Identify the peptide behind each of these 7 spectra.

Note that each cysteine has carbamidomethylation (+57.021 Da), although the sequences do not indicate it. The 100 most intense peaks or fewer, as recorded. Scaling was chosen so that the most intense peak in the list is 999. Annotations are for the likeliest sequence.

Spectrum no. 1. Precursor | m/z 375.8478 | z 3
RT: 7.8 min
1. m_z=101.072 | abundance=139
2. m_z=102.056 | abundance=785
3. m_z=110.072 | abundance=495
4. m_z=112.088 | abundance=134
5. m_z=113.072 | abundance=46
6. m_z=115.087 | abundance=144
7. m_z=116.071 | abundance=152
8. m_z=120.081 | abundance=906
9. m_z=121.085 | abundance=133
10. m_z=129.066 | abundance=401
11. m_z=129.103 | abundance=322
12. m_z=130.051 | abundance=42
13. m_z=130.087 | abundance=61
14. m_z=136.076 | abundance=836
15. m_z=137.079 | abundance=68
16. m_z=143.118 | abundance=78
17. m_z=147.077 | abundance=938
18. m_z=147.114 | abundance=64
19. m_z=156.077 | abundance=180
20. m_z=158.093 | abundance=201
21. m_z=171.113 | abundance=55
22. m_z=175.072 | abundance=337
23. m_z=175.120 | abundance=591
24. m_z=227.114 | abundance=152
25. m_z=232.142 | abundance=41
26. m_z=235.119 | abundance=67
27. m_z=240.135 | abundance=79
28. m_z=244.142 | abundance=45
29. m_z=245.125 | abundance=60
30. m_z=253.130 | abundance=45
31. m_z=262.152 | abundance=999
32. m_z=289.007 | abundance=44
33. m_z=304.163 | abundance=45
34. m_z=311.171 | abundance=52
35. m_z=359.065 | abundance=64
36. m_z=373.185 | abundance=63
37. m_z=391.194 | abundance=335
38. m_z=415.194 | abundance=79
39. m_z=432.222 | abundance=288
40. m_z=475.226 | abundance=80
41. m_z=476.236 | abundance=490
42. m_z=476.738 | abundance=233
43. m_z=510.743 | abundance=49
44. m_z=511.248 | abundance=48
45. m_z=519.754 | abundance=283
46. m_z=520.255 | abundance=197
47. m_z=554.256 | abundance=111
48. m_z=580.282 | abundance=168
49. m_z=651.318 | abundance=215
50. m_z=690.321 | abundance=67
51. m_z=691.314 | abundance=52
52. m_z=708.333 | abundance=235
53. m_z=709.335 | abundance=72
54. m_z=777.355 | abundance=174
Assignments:
y1: 175.120
y2: 262.152
y3: 391.194
y4: 554.256
y5: 651.318
y6: 708.333
y8(2+): 476.236
y9(2+): 519.754
b2: 175.072
b5: 475.226
y1-17: 158.093
y2-18: 244.142
y2-17: 245.125
y3-18: 373.185
y6-18: 690.321
y9-18(2+): 510.743
a2: 147.077
imm E: 102.056
imm R-17: 112.088
imm Y: 136.076
imm Y M+1: 137.079
y8(2+) M+1: 476.738
y9-18(2+) M+1: 511.248
y9(2+) M+1: 520.255
y6 M+1: 709.335
Putative IDs:
* SSSRGPYESR | 0.99
Modified residues: none
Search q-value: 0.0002
Residues the ladder does not order: S3-R4

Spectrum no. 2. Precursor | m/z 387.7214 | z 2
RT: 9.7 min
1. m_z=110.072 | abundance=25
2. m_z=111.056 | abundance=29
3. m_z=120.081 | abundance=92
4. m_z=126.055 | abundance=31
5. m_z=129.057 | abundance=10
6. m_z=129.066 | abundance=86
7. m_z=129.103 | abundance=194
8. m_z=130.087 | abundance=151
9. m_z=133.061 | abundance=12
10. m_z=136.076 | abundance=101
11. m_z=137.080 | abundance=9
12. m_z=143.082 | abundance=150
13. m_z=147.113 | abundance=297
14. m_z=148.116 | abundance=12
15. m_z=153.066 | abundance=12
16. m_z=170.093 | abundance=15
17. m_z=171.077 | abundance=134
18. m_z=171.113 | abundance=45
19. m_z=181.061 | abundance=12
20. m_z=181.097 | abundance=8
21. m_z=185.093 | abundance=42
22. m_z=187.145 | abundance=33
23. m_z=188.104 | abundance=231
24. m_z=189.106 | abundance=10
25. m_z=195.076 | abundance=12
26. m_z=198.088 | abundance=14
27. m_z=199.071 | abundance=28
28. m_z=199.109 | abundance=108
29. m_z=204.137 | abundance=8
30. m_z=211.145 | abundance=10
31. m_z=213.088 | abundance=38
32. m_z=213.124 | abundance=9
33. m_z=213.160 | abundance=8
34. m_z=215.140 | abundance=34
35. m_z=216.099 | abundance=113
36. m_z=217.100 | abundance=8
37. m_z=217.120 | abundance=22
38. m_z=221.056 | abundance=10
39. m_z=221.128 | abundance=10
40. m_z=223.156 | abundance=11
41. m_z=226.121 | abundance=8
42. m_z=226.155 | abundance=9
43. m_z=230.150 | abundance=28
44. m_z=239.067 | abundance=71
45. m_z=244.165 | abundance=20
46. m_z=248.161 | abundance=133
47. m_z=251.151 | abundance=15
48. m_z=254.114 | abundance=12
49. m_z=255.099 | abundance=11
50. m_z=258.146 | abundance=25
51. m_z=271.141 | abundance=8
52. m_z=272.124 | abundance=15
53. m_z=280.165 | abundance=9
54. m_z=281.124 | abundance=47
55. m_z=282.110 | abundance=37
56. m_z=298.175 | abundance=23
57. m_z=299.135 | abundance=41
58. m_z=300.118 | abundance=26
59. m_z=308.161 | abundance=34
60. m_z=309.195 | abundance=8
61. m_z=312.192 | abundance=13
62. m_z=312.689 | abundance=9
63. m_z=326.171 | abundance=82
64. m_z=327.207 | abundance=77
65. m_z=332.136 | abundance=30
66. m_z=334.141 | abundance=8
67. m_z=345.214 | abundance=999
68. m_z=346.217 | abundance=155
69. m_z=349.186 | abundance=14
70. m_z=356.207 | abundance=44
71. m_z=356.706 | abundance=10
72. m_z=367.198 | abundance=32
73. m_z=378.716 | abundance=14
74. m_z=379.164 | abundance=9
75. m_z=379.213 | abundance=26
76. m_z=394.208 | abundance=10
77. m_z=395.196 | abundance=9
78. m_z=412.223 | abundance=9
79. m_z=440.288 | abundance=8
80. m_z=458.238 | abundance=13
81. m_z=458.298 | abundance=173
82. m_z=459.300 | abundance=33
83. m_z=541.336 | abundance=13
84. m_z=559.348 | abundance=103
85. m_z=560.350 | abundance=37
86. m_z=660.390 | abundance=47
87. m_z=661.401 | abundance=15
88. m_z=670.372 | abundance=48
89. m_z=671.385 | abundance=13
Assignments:
y1: 147.113
y2: 248.161
y3: 345.214
y4: 458.298
y5: 559.348
y6: 660.390
b2: 216.099
y1-18: 129.103
y1-17: 130.087
y2-18: 230.150
y3-18: 327.207
y4-18: 440.288
y5-18: 541.336
b2-18: 198.088
b2-17: 199.071
b3-18: 299.135
b3-17: 300.118
b4-18: 412.223
a2: 188.104
precursor-18(2+): 378.716
precursor-17(2+): 379.213
internal PT-28: 171.113
internal PT-18: 181.097
internal TI-28: 187.145
internal PT: 199.109
internal IP: 211.145
internal TI: 215.140
internal TIP: 312.192
y1 M+1: 148.116
a2 M+1: 189.106
b2 M+1: 217.100
y3 M+1: 346.217
y4 M+1: 459.300
y5 M+1: 560.350
Putative IDs:
* NTTIPTK | 0.99
Modified residues: none
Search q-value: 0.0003
Residues the ladder does not order: none

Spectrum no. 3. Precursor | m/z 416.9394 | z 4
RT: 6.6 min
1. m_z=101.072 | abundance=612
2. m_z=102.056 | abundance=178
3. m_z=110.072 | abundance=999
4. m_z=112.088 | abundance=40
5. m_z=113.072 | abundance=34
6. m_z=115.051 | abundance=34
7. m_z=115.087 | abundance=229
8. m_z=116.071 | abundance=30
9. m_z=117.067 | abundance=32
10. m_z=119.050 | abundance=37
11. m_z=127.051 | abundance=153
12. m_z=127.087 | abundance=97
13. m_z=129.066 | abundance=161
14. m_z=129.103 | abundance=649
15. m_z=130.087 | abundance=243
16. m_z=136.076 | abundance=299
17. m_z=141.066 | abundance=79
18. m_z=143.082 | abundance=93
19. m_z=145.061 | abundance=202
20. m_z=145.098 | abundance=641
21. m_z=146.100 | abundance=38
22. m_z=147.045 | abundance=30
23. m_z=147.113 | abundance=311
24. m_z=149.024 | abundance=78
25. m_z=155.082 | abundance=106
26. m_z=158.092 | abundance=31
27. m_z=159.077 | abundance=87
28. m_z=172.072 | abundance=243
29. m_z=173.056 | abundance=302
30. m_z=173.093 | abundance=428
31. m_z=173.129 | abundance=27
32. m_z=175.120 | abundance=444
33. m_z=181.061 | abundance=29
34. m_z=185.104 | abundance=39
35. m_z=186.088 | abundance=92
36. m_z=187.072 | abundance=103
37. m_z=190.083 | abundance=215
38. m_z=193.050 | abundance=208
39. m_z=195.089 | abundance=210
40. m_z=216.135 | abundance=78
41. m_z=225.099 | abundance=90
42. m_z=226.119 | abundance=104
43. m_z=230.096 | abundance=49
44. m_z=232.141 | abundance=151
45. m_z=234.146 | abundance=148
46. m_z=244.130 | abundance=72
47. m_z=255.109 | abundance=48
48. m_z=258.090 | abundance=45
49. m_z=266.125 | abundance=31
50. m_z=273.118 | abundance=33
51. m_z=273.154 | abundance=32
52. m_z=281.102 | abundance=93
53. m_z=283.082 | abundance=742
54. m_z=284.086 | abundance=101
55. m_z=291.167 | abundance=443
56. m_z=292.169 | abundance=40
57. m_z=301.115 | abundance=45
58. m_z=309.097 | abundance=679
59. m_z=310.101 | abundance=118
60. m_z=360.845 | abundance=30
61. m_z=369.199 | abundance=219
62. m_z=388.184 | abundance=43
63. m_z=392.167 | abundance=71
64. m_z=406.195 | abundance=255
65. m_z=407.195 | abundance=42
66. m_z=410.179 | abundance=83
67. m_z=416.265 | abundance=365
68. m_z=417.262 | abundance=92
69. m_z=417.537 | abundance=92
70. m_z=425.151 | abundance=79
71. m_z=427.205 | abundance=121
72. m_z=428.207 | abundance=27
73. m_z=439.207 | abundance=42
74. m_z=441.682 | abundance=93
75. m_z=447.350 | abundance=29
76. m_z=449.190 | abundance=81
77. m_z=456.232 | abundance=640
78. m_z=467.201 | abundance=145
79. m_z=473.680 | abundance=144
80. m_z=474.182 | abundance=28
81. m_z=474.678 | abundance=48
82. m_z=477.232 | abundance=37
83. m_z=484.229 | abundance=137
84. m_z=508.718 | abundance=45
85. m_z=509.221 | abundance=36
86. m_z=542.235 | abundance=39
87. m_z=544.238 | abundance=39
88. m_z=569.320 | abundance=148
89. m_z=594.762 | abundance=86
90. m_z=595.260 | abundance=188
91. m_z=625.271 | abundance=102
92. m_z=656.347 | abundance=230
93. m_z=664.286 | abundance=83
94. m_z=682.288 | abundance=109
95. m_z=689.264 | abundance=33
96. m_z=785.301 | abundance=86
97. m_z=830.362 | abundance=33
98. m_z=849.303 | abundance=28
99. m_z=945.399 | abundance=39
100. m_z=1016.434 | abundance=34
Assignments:
y1: 147.113
y2: 234.146
y3: 291.167
y4: 406.195
y5: 477.232
b2: 173.093
b3: 244.130
b11(2+): 594.762
y1-18: 129.103
y1-17: 130.087
y3-18: 273.154
y4-18: 388.184
y4-17(2+): 195.089
b2-18: 155.082
b3-18: 226.119
a2: 145.098
a3: 216.135
imm E: 102.056
imm R-17: 112.088
a2 M+1: 146.100
y3 M+1: 292.169
y4 M+1: 407.195
Putative IDs:
* TAADKDRGEEDADGSK | 0.90
Modified residues: none
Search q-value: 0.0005
Residues the ladder does not order: T1-A2, D4-D11

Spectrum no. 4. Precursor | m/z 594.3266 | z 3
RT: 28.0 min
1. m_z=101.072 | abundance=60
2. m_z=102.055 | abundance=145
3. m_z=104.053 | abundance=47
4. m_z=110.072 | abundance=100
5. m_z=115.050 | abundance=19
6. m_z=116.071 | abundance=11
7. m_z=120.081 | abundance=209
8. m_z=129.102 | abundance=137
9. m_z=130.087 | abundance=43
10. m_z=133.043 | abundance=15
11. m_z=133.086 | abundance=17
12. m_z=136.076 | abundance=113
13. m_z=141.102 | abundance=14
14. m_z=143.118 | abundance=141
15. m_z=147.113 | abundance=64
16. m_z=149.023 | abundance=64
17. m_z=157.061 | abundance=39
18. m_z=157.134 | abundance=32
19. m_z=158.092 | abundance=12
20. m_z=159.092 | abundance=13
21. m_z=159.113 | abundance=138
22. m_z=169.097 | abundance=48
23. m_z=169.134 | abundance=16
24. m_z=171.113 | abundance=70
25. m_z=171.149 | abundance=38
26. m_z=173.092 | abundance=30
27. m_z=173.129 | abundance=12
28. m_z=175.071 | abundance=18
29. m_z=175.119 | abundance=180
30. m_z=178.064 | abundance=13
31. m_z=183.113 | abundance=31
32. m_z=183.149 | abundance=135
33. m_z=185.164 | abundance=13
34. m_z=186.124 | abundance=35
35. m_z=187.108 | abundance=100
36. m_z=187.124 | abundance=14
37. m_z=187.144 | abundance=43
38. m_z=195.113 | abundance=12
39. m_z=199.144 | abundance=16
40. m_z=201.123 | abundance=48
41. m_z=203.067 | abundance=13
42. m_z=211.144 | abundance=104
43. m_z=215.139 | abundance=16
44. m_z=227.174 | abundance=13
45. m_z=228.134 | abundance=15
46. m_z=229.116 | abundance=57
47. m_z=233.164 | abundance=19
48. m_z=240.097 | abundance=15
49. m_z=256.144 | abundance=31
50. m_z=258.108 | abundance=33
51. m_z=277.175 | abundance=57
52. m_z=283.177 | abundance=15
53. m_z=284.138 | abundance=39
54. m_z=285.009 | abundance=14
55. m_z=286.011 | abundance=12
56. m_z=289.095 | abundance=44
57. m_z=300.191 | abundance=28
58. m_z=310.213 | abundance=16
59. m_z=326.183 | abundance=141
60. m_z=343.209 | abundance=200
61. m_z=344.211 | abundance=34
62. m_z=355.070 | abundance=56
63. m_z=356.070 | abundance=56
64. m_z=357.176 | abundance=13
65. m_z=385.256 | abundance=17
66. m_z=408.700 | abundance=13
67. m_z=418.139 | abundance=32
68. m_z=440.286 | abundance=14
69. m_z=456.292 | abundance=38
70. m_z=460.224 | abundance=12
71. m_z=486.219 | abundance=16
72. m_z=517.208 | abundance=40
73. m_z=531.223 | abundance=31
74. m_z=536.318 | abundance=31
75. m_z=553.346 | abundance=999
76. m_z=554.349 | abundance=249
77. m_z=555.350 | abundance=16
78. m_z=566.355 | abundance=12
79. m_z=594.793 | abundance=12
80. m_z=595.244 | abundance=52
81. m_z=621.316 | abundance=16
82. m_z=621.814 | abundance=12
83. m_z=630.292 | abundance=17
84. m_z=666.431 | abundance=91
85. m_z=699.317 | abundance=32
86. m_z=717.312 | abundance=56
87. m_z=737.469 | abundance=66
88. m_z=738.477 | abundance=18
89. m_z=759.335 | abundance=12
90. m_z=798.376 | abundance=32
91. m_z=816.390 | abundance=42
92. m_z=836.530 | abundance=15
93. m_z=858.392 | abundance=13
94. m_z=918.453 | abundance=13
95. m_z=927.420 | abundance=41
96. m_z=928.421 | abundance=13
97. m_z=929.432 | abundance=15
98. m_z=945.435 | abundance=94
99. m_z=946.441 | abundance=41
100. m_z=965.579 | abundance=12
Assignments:
y1: 175.119
y3: 343.209
y4: 456.292
y5: 553.346
y5(2+): 277.175
y6: 666.431
y7: 737.469
y8: 836.530
y9: 965.579
b2: 187.108
b3: 300.191
b4: 460.224
b7: 816.390
b8: 945.435
y1-17: 158.092
y3-17: 326.183
y5-17: 536.318
b2-18: 169.097
b6-18: 699.317
b7-18: 798.376
b8-18: 927.420
a2: 159.113
internal VA-28: 143.118
internal VA: 171.113
internal IP-28: 183.149
internal EV-28: 201.123
internal IP: 211.144
internal EV: 229.116
internal QE-18: 240.097
internal QE: 258.108
internal CQ: 289.095
internal QEV: 357.176
internal CQE: 418.139
internal QEVE: 486.219
internal CQEV: 517.208
internal LCQE: 531.223
imm Q: 101.072
imm E: 102.055
imm C(cam): 133.043
y3 M+1: 344.211
y5 M+1: 554.349
y5 M+2: 555.350
y7 M+1: 738.477
b8-18 M+1: 928.421
b8-18 M+2: 929.432
b8 M+1: 946.441
Putative IDs:
* SVLCQEVEVAIPLPAR | 0.99
Modified residues: only the fixed ones
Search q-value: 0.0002
Residues the ladder does not order: S1-V2, Q5-V7, P14-A15

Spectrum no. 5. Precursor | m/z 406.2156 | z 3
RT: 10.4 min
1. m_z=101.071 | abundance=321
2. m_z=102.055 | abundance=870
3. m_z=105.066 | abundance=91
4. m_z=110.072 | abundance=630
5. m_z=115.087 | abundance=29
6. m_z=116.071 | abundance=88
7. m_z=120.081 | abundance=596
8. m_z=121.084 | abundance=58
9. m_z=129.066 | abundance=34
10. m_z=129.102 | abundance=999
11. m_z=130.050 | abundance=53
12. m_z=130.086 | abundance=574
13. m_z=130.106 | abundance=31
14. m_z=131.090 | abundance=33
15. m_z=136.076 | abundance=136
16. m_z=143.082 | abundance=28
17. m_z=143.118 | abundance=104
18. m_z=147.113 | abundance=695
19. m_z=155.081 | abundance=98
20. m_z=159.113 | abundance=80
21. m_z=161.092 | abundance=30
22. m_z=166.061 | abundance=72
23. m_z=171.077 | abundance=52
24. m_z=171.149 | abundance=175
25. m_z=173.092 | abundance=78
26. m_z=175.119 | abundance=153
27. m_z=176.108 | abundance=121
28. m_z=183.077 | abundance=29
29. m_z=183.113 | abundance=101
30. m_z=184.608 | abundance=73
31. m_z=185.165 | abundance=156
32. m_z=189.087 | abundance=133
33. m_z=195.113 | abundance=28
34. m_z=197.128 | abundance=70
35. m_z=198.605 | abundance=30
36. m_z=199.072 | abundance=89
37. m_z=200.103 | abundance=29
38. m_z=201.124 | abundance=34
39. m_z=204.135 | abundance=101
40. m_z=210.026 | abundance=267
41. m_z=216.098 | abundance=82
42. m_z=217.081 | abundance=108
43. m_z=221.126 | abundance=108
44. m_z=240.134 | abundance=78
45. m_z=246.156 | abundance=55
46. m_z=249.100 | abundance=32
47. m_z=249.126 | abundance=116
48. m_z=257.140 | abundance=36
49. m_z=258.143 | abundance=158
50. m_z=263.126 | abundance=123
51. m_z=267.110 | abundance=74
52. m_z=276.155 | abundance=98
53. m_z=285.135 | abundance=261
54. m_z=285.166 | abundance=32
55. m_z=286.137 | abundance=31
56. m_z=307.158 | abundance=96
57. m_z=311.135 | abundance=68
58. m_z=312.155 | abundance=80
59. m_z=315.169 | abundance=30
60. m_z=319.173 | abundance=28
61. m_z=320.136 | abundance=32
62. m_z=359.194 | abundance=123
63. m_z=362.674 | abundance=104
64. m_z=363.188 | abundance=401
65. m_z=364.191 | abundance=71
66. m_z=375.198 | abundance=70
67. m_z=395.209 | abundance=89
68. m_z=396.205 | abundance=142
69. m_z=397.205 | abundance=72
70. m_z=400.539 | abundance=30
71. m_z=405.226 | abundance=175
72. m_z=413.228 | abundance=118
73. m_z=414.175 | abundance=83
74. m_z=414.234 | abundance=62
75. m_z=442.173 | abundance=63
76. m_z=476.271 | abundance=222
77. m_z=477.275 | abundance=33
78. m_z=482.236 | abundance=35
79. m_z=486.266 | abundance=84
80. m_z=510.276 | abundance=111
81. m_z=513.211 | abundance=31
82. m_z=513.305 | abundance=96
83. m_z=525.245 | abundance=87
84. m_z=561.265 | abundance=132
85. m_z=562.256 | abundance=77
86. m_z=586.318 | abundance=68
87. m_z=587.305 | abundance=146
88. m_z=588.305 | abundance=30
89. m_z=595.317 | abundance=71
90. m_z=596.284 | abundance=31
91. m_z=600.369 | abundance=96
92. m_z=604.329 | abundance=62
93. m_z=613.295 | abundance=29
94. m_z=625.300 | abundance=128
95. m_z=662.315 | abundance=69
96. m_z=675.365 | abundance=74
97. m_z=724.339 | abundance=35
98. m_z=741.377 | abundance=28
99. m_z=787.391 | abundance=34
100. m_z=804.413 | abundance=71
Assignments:
y1: 147.113
y2: 276.155
y3: 363.188
y4: 476.271
y5: 604.329
y6: 675.365
y7: 804.413
b3: 413.228
b5(2+): 307.158
b6: 741.377
y1-18: 129.102
y1-17: 130.086
y2-18: 258.143
y3-18(2+): 173.092
y5-18: 586.318
y5-17: 587.305
y7-17: 787.391
b3-17: 396.205
b3-17(2+): 198.605
b4-17: 525.245
b4-17(2+): 263.126
b5-17: 596.284
b6-17: 724.339
b6-17(2+): 362.674
precursor-17(3+): 400.539
internal FHE: 414.175
imm Q: 101.071
imm E: 102.055
imm H: 110.072
imm F: 120.081
imm F M+1: 121.084
y1-18 M+1: 130.106
y1-17 M+1: 131.090
y3 M+1: 364.191
b3-17 M+1: 397.205
b3 M+1: 414.234
y4 M+1: 477.275
y5-17 M+1: 588.305
Putative IDs:
* KFHEAQLSEK | 0.99
Modified residues: none
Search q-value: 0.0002
Residues the ladder does not order: K1-H3

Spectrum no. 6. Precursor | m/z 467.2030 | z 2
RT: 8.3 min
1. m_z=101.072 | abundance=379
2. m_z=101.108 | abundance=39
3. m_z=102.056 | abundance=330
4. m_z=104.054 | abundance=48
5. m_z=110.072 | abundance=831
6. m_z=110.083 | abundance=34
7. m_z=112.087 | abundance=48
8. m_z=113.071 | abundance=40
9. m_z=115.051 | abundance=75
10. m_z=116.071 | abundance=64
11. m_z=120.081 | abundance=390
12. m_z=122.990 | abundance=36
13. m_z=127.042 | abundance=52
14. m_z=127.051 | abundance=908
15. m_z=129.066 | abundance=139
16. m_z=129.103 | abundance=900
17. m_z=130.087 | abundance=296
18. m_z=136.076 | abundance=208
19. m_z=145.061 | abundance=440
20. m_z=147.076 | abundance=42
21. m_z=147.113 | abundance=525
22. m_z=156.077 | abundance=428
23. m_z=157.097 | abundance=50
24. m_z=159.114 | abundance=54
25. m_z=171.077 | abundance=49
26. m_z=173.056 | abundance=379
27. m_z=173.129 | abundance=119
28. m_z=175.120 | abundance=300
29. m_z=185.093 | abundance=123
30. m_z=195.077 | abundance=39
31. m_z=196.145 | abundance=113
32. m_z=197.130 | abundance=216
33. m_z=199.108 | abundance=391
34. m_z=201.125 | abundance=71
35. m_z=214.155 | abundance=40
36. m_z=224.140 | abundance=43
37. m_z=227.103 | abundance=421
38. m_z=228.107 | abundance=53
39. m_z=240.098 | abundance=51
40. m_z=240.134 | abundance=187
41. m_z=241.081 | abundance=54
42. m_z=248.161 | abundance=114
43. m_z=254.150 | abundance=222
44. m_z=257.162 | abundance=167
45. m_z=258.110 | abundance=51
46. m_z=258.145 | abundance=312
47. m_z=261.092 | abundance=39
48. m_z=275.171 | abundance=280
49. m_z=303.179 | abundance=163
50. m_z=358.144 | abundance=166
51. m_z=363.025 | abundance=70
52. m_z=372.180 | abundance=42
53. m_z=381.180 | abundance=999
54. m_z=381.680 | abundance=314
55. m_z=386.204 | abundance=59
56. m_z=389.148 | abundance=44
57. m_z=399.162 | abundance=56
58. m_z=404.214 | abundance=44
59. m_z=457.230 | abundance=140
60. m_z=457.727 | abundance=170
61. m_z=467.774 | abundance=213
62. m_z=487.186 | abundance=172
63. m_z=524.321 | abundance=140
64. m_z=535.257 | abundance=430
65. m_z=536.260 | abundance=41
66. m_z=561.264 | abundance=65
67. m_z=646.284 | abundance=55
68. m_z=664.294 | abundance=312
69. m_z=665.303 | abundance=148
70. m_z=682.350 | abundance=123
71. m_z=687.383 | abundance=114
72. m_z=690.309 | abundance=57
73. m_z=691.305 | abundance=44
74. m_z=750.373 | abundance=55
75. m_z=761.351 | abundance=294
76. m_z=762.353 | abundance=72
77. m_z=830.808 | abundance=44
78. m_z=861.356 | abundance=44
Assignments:
y1: 147.113
y2: 275.171
y3: 404.214
y4: 535.257
y5: 664.294
y6: 761.351
y6(2+): 381.180
b2: 173.056
y1-18: 129.103
y1-17: 130.087
y2-18: 257.162
y2-17: 258.145
y3-18: 386.204
y5-18: 646.284
a2: 145.061
internal PEM: 358.144
internal MEQ: 389.148
internal PEME: 487.186
imm Q: 101.072
imm K: 101.108
imm E: 102.056
imm M: 104.054
y6(2+) M+1: 381.680
y4 M+1: 536.260
y5 M+1: 665.303
y6 M+1: 762.353
Putative IDs:
* GDPEMEQK | 0.99
Modified residues: none
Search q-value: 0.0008
Residues the ladder does not order: G1-D2

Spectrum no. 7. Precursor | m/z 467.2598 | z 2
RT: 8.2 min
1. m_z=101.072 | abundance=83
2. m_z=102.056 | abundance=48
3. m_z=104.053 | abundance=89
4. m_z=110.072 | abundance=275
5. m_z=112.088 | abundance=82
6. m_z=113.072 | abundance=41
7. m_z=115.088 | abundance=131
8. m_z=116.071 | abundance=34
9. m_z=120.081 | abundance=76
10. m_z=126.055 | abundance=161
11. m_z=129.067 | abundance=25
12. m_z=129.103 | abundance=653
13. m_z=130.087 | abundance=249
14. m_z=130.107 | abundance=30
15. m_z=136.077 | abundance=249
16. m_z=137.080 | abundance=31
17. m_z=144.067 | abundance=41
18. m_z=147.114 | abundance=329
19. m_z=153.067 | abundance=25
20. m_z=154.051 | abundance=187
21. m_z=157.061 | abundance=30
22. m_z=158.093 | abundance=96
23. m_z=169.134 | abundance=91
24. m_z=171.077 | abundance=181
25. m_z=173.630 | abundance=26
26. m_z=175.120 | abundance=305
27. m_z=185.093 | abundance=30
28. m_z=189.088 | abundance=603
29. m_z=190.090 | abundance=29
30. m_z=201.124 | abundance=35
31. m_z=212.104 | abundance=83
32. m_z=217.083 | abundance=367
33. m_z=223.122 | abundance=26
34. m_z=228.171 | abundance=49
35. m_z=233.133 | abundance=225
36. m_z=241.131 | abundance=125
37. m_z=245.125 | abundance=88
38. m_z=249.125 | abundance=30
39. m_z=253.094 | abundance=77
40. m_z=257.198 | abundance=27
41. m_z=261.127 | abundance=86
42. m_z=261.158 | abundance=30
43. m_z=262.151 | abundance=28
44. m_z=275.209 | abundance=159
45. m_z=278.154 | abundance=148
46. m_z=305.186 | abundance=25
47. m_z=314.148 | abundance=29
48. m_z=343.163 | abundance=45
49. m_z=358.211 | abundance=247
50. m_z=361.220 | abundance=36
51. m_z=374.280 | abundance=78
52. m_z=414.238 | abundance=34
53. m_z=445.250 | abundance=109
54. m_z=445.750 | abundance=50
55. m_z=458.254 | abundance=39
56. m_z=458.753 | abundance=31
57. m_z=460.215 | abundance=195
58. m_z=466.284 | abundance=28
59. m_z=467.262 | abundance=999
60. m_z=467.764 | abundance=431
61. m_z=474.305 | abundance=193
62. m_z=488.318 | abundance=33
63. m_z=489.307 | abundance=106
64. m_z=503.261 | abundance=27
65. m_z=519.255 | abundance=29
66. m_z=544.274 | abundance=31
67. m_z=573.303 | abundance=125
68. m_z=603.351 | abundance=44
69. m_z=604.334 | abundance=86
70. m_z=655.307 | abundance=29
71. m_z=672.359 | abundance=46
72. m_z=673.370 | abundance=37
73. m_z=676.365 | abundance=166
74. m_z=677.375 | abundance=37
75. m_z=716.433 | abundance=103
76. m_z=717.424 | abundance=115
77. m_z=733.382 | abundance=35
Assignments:
y1: 175.120
y2: 262.151
y3: 361.220
y4: 474.305
y6: 676.365
b4: 460.215
b5: 573.303
y1-17: 158.093
y2-17: 245.125
b2-17: 241.131
precursor-18(2+): 458.254
precursor(2+): 467.262
imm R-17: 112.088
precursor-18(2+) M+1: 458.753
precursor(2+) M+1: 467.764
Putative IDs:
* TRSDIVSR | 0.99
Modified residues: none
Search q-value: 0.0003
Residues the ladder does not order: T1-R2, S3-D4

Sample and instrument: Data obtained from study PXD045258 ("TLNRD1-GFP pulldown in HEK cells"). organism=Homo sapiens. Sample conditions: strain: HEK293T; material: cell lysate; genotype: transient expression of GFP; treatment: GFP bait (control); medium: DMEM with 10% fetal bovine serum; extract: GFP-Trap pulldown. The proteins underwent trypsin digestion. Measured on Orbitrap Fusion Lumos (HCD).